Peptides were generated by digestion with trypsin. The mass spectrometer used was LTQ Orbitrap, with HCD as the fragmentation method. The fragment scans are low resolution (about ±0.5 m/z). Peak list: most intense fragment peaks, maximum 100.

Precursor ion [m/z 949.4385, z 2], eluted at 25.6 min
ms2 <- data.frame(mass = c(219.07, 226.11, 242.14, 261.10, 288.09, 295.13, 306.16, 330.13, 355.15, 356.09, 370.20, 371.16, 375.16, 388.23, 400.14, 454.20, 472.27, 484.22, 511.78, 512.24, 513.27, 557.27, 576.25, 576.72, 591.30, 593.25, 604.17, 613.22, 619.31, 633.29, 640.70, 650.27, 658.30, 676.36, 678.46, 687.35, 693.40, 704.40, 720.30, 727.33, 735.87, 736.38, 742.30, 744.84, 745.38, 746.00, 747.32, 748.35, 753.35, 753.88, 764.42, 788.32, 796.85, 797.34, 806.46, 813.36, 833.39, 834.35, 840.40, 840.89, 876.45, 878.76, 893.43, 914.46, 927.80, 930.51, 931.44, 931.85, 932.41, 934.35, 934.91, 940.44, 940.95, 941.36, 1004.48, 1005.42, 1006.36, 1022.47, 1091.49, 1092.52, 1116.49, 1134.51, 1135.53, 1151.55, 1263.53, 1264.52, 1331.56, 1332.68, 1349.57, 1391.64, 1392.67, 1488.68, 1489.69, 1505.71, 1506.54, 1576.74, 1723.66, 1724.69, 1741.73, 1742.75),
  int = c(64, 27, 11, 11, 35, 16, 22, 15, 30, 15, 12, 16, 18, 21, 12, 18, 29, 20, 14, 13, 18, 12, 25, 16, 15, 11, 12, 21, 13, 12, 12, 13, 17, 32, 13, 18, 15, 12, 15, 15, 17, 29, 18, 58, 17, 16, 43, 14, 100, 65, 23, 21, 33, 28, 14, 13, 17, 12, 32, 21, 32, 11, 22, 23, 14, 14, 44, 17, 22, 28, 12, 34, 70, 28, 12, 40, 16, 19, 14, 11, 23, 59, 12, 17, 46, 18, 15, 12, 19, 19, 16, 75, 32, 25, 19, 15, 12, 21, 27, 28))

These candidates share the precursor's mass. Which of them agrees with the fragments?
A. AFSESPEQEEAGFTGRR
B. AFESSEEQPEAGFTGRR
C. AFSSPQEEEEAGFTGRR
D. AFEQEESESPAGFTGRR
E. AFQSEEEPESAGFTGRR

Candidate C.

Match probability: 99%
Peak labels: 219.07 [b2], 288.09 [b3-18], 306.16 [b3], 370.20 [y3-18], 375.16 [b4-18], 388.23 [y3], 472.27 [y4-17 or b5-18], 511.78 [y9^2], 576.25 [y10^2], 619.31 [y5-17], 676.36 [y6-17], 693.40 [y6], 747.32 [b7], 748.35 [b7 13C], 753.35 [y13^2], 764.42 [y7], 796.85 [y14^2], 840.40 [y15^2], 876.45 [b8], 893.43 [y8], 940.44 [parent-18^2], 1004.48 [y9-18], 1005.42 [b9], 1006.36 [b9 13C], 1022.47 [y9], 1116.49 [b10-18], 1134.51 [b10], 1135.53 [b10 13C], 1151.55 [y10], 1263.53 [y11-17], 1264.52 [y11-17 13C], 1391.64 [y12-17 or b13-18], 1488.68 [y13-17], 1489.69 [y13-17 13C], 1505.71 [y13], 1506.54 [y13 13C], 1723.66 [b16]